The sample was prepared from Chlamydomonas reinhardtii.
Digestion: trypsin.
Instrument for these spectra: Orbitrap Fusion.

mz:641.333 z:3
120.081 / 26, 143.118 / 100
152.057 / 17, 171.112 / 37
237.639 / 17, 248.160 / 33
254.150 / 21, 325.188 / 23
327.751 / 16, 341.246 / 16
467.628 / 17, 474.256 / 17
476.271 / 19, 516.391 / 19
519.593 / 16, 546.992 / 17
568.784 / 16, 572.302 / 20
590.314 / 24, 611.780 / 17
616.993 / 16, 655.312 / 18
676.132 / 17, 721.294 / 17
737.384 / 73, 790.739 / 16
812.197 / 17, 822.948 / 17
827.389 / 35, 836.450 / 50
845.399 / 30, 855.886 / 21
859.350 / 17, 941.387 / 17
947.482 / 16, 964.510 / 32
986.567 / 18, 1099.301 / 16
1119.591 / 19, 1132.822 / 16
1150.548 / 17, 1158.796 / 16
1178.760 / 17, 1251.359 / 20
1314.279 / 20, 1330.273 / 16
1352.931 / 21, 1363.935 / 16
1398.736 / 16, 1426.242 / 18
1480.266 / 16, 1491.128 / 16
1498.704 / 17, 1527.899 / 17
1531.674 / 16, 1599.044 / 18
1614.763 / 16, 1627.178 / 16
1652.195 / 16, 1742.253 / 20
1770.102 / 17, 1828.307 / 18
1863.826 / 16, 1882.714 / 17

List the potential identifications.
AVTAGTAGDTLQVFNLDTK, 0.99

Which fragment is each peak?
120.081: F immonium; 143.118: a2; 171.112: b2; 248.160: y2; 254.150: b3-H2O; 325.188: b4-H2O; 476.271: y4; 572.302: b7; 590.314: y5; 737.384: y6; 827.389: b10-H2O; 836.450: y7; 845.399: b10; 947.482: y8-NH3; 964.510: y8

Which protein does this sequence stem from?
Clathrin heavy chain (CHLRE_02g101400v5, A0A2K3E2B8), residues 81 to 99.

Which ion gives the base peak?
At m/z 143.118: a2, corresponding to the first 2 residues (AV), charge 1+, minus CO.